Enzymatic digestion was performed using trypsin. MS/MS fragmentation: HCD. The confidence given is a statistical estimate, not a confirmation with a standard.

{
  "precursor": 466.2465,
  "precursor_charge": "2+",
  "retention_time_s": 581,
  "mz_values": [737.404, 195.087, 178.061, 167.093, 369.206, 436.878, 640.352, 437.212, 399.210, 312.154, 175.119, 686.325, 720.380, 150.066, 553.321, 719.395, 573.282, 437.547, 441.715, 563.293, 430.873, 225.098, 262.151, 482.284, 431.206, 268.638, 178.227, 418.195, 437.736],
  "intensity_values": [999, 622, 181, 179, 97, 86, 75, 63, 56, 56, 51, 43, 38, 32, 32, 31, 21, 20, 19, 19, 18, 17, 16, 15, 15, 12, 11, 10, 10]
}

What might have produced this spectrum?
{"GHPSAIGHR": "99%"}

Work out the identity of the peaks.
a2 167.093 | y1 175.119 | b2 195.087 | y8(2+) 437.736 | y4 482.284 | y5 553.321 | b6 563.293 | y6 640.352 | y7-H2O 719.395 | y7-NH3 720.380 | y7 737.404

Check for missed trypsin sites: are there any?
No site was missed.